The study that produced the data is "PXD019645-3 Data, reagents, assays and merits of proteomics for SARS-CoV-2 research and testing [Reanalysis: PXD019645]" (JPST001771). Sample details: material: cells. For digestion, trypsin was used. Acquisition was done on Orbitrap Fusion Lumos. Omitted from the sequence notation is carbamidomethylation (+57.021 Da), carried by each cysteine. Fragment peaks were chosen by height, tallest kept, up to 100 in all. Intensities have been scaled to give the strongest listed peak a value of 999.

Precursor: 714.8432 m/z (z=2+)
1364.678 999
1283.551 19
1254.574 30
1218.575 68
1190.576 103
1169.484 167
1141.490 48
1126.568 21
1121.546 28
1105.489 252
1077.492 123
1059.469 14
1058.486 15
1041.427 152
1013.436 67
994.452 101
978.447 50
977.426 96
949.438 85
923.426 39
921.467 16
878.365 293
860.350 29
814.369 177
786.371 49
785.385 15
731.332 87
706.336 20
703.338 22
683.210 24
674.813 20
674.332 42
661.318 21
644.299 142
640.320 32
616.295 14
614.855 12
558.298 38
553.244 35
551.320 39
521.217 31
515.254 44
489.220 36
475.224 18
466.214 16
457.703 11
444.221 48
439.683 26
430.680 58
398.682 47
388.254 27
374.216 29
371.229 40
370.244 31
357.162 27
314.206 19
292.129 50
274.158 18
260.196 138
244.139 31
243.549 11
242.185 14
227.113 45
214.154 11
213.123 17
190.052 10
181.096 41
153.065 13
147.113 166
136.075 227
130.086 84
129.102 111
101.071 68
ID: SRAEAESM[Oxidation]YQIK
Match confidence: high
Modified residues: oxidation on M8
Molecular formula: C59H97N17O22S
Error: +0.3 ppm
Matched intensity: 57%
Bonds covered: 9 of 11
Observed mass: 1427.672 Da
Order not fixed by the main ion series: S1-R2, A3-E4
Ions assigned:
mz,ion
101.071,imm(Q)
129.102,y1-18
130.086,y1-17
136.075,imm(Y)
147.113,y1
227.113,b2-17
242.185,y2-18
244.139,b2
260.196,y2
357.162,b7-18^2
370.244,y3-18
371.229,y3-17
388.254,y3
430.680,b8-18^2
439.683,b8^2
444.221,b4
515.254,b5
521.217,b9^2
551.320,y4
644.299,b6
703.338,a7
706.336,parent-17^2
731.332,b7
785.385,y6
814.369,b8-64
860.350,b8-18
878.365,b8
921.467,y8-64
977.426,b9-64
1013.436,a9
1041.427,b9
1105.489,b10-64
1121.546,y10-64
1141.490,a10
1169.484,b10
1218.575,b11-64